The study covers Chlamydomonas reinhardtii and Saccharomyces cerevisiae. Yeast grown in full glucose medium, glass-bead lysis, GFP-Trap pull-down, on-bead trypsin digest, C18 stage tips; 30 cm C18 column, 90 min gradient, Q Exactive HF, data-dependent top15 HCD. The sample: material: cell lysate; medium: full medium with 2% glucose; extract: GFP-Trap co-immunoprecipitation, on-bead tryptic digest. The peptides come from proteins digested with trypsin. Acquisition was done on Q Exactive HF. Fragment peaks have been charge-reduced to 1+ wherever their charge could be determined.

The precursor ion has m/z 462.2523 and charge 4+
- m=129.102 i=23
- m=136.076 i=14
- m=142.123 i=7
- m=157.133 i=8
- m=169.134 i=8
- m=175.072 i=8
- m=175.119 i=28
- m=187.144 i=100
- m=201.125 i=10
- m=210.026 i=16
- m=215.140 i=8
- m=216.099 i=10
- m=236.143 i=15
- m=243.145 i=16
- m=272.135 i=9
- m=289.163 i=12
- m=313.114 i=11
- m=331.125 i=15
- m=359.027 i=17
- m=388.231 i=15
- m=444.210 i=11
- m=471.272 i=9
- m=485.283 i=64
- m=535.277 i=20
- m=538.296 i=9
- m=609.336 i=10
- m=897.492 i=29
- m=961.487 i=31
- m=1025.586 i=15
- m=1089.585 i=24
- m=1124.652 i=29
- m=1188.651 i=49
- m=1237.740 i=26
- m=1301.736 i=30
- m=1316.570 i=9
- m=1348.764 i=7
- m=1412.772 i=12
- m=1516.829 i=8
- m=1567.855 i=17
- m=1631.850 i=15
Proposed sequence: TIDSQIVKPTIDGM[+15.9949]RR
Confidence: confident, 99%
PTMs: oxidation on M14 | Theoretical neutral mass: 1844.9778 Da | Precursor error: +1.2 ppm | Intensity explained: 63% | Backbone bonds with an ion: 8 of 15 | Protein match: Bifunctional purine biosynthetic protein ADE5,7 (ADE57, P07244) | Protein's organism: Saccharomyces cerevisiae | Neutral mass: 1844.980 Da
Peaks accounted for:
175.119: y1
535.277: y4
961.487: y8
1089.585: y9
1188.651: y10
1301.736: y11
1516.829: y13
1631.850: y14
215.140: b2
897.492: y8-CH4SO
1025.586: y9-CH4SO
1124.652: y10-CH4SO
1237.740: y11-CH4SO
1412.772: y12-NH3
1567.855: y14-CH4SO
187.144: a2
216.099: internal SQ
313.114: internal DSQ-H2O
331.125: internal DSQ
444.210: internal IDSQ